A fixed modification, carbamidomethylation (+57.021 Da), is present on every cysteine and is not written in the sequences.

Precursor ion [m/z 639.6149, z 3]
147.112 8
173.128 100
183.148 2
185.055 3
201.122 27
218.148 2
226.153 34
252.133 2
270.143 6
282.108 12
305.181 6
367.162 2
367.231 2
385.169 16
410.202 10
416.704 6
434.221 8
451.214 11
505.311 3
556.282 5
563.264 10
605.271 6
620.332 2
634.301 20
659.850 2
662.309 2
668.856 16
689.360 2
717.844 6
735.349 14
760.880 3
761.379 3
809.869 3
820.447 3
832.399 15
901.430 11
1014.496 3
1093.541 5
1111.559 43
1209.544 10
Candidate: SLS(+79.97)DPKPLS(+79.97)PTAEESAK (0.98)
Modifications: phosphorylation on S3 and phosphorylation on S9 | Molecular formula: C75H127N19O35P2 | Share of listed intensity explained: 86% | Measured neutral mass: 1915.823 Da | Order not fixed by the main ion series: S1-L2, S3-D4, P5-K6, P7-S9
Peak annotations: y(1) 147.112 | a(2) 173.128 | b(2) 201.122 | y(2) 218.148 | internal-PK 226.153 | b(3)-98 270.143 | y(3) 305.181 | b(4)-98 385.169 | y(8)^2+ 416.704 | y(4) 434.221 | y(11)-98^2+ 556.282 | y(5) 563.264 | y(11)^2+ 605.271 | y(12)-98^2+ 620.332 | y(6) 634.301 | y(13)-98^2+ 668.856 | y(13)^2+ 717.844 | y(7) 735.349 | y(15)-98^2+ 809.869 | b(8)-98 820.447 | y(8) 832.399 | y(9)-98 901.430 | y(10)-98 1014.496 | y(11)-98 1111.559 | y(11) 1209.544

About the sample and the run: The study covers Macaca mulatta and Rattus norvegicus. Digestion was done with trypsin. Tandem mass spectra were obtained on Q Exactive.